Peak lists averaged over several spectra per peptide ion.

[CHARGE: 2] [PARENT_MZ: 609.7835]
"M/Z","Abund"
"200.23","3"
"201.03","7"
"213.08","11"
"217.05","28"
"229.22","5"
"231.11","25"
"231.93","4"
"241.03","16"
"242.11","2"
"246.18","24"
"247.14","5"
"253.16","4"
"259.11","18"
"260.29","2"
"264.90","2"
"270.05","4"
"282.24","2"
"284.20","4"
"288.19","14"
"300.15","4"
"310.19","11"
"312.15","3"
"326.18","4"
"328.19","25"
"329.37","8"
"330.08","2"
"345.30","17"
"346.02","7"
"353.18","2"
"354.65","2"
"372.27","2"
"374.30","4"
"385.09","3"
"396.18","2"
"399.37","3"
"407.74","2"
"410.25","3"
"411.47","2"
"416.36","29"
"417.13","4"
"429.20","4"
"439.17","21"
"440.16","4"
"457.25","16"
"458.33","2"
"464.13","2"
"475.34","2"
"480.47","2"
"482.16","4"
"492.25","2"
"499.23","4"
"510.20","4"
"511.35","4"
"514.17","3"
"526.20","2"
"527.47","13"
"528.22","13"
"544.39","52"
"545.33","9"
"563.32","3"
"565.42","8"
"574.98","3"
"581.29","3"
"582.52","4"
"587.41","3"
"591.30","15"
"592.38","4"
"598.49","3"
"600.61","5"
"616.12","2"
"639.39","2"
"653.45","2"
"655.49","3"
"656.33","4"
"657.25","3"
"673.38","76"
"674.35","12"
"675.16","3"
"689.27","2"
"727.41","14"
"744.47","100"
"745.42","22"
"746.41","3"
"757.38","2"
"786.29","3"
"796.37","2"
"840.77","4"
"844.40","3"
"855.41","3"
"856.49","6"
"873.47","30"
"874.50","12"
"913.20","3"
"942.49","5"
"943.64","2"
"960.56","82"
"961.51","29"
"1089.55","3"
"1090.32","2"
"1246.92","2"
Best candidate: EESEAEQAVAR
Conf.: almost certain
Modifications: none
Molecular formula: C48H79N15O22
Calculated mass: 1217.5524 Da
Intensity explained: 65%
Species: Escherichia coli
Fragment annotation:
y(7)	744.47
y(9)	960.56
y(6)	673.38
y(5)	544.39
y(8)	873.47
y(9) isotope	961.51
y(4)	416.36
a(2)	231.11
b(3)-18	328.19
y(2)	246.18
y(7) isotope	745.42
b(2)	259.11
y(3)	345.30
b(4)-18	457.25
b(2)-18	241.03
y(7)-17	727.41
b(5)-18	528.22
y(6) isotope	674.35
y(9)-18	942.49
y(2)-17	229.22
y(4)-17	399.37
y(6)-18	655.49
y(8)-18	855.41
y(10)	1089.55
b(7)-17	786.29
b(4)-18 isotope	458.33
y(9)-18 isotope	943.64

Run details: The biological material was derived from Escherichia coli. Dissociation method: HCD. The fragment scans are low resolution (about ±0.5 m/z).